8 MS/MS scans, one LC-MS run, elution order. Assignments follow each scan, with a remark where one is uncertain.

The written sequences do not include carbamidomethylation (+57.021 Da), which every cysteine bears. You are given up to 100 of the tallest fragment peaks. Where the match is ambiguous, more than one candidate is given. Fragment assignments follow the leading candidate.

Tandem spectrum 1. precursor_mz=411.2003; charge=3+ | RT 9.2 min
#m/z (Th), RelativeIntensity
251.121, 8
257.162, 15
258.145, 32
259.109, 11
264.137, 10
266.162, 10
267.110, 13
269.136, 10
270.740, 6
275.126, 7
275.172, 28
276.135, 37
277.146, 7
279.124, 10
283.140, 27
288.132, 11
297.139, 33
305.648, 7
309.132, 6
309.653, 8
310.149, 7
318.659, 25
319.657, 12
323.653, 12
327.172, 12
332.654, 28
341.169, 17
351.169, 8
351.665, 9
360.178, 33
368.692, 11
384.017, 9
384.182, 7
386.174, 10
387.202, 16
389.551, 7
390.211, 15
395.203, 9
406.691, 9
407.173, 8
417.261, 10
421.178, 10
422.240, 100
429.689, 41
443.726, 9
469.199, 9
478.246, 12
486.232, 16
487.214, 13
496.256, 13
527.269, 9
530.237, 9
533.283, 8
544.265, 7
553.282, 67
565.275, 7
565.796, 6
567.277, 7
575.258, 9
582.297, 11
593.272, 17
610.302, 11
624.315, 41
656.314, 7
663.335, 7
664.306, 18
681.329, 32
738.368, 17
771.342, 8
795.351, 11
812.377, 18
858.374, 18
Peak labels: nothing assigned
First choice: no confident match
Several fragments fit a peptide of similar m/z: KHETNAMFQK (3+, m/z 411.87): b2 266.162 | y2 275.172 | b3 395.203 | y3 422.240 | y4 553.282 | y5 624.315 | b6 681.329 | b7 812.377

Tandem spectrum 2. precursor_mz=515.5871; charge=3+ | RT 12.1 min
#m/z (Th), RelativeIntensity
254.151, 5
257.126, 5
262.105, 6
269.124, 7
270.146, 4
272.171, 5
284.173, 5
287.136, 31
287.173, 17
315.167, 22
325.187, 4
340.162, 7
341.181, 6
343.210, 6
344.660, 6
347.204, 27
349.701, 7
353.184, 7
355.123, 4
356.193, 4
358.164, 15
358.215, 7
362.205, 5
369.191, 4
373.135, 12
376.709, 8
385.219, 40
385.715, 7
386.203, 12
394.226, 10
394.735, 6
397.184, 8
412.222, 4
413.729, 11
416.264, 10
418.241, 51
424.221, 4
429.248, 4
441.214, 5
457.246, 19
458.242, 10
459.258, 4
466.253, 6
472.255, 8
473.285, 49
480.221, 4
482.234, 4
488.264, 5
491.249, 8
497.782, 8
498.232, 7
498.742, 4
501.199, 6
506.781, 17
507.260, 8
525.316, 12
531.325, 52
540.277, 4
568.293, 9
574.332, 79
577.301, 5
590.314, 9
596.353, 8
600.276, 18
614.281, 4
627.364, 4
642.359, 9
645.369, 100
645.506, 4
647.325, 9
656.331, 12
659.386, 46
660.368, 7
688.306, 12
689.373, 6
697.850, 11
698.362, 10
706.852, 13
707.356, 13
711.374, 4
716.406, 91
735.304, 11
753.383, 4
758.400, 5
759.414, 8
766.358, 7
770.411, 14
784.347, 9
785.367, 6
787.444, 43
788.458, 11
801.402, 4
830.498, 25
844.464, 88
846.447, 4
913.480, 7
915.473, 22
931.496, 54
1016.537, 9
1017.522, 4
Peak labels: nothing assigned
First choice: no reliable match
Several fragments fit a peptide of similar m/z: VSGAAATGGALR (2+, m/z 515.78): b4 315.167 | b5 386.203 | y4 416.264 | y5 473.285 | y6 574.332 | y7 645.369 | y8 716.406 | y9 787.444 | y10 844.464 | y11 931.496

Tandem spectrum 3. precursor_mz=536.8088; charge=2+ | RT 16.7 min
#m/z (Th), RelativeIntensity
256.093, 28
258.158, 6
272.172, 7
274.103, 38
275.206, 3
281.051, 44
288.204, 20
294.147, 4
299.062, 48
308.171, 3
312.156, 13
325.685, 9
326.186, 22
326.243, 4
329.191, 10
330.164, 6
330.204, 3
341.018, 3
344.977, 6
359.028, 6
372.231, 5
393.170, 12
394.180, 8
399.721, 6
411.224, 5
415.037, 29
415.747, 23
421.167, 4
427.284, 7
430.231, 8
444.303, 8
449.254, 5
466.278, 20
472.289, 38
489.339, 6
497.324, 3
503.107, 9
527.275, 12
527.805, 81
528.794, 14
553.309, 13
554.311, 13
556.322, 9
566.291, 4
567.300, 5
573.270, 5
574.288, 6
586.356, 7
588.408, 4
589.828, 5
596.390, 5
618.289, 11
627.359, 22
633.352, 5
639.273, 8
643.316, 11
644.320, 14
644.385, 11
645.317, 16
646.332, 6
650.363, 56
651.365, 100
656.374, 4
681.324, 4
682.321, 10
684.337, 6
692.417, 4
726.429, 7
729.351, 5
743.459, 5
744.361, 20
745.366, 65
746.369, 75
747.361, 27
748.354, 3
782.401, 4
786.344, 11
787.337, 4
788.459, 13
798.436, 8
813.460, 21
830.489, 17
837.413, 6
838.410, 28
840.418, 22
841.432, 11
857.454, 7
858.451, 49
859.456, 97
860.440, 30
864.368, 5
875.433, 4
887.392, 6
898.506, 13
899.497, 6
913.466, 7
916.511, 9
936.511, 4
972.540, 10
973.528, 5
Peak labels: nothing assigned
First choice: no confident match
Several fragments fit a peptide of similar m/z: VLITANEGPR (2+, m/z 535.30): y2 272.172 | b3 326.243 | y3 329.191 | y6 643.316 | y7 744.361 | b8 798.436

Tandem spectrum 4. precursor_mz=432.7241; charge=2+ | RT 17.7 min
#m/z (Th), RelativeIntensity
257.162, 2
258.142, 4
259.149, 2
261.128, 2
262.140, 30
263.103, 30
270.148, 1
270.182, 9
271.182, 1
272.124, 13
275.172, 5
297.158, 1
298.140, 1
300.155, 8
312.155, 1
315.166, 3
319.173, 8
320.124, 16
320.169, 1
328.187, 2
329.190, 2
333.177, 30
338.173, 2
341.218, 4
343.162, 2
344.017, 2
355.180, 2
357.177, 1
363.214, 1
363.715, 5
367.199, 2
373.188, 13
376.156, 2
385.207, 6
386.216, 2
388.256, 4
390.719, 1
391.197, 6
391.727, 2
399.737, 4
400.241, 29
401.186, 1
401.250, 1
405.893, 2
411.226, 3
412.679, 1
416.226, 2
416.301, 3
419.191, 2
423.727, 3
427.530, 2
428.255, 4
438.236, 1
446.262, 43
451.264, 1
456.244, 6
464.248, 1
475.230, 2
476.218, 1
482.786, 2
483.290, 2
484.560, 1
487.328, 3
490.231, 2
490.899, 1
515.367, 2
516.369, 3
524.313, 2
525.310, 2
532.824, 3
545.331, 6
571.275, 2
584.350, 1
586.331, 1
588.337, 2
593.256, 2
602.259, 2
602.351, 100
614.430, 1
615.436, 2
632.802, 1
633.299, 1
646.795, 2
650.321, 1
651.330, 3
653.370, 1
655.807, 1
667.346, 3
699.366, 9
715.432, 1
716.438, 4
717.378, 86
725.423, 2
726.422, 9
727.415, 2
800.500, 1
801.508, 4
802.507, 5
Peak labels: nothing assigned
First choice: unassigned

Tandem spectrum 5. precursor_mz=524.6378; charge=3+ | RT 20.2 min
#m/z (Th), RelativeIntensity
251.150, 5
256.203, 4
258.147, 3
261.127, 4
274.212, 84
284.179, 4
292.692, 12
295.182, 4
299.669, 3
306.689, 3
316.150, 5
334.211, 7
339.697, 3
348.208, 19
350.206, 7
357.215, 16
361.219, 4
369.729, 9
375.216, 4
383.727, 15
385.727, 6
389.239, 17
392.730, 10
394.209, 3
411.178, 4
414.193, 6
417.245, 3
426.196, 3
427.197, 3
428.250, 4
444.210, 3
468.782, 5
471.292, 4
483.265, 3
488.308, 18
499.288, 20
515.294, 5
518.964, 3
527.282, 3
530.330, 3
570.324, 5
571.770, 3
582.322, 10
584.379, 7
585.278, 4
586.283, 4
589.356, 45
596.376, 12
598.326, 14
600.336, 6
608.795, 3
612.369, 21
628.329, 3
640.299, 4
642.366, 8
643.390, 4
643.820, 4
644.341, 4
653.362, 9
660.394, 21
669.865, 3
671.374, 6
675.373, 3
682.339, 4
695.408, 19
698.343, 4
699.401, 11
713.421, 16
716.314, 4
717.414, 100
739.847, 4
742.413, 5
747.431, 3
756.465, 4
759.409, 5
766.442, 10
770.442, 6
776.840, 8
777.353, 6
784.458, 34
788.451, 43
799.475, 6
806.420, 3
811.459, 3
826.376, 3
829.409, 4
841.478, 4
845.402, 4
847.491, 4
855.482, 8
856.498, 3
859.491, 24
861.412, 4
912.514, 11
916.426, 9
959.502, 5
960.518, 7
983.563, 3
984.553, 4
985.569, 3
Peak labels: nothing assigned
First choice: not identified

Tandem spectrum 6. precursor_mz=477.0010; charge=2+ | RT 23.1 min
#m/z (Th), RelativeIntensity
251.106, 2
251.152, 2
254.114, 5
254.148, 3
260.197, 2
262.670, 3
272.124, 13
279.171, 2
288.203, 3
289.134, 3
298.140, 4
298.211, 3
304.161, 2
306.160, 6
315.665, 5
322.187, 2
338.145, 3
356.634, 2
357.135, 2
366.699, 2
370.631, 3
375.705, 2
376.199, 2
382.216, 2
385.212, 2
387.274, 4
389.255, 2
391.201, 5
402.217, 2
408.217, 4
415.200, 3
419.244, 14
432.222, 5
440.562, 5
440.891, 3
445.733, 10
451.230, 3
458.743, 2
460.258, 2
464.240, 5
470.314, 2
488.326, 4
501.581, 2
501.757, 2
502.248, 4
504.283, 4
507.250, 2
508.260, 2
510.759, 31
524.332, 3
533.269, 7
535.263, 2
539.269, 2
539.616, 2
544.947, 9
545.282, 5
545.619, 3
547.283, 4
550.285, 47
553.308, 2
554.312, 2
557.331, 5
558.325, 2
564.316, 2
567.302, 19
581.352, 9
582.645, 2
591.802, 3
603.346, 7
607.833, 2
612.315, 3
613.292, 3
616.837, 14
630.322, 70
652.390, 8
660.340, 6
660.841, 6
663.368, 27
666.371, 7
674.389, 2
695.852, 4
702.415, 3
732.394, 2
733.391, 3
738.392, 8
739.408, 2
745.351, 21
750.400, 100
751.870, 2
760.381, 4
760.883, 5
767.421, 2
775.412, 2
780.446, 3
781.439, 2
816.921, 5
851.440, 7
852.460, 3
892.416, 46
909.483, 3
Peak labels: nothing assigned
First choice: unknown
Several fragments fit a peptide of similar m/z: VVVLKFDPTQER (3+, m/z 477.61): b3 298.211 | y2 304.161 | y3 432.222 | y4 533.269 | y5 630.322 | y6 745.351 | y7 892.416

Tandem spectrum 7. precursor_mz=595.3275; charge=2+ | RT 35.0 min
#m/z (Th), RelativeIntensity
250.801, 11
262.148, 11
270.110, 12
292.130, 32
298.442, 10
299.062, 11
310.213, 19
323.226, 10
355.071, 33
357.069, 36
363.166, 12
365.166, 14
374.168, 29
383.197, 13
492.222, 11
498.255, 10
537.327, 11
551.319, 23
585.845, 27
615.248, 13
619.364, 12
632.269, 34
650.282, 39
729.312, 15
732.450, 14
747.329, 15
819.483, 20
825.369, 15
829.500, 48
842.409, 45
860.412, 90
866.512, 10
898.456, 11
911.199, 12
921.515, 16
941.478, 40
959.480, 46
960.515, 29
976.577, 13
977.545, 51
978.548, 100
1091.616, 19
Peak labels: nothing assigned
First choice: none found

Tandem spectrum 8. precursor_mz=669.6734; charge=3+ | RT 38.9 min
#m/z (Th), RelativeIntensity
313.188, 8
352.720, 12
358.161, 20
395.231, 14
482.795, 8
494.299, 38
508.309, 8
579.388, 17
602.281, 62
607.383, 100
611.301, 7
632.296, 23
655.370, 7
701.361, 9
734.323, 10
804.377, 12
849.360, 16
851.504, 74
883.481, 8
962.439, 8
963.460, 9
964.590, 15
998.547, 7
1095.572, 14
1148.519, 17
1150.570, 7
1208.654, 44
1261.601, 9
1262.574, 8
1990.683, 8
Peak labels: y6 734.323 | y7 +D 849.360 | y8 +L 962.439 | y9 +W 1148.519 | y10 +L 1261.601 | b5-18 508.309
First choice: VLLEAGYLWLDMGHFDK (0.90)
PTMs: none | Bond coverage: 5 of 16 | Taxon: Myxococcus xanthus

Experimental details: The sample was prepared from Myxococcus xanthus DK 1622. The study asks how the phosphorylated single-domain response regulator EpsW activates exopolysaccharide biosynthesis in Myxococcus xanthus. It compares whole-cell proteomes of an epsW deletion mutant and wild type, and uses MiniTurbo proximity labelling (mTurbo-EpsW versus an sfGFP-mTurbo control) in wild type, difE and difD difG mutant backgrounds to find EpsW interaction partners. Sample conditions: strain: DK1622 background; material: cells. Digestion: trypsin. Mass spectrometer Orbitrap Exploris 480, fragmentation HCD.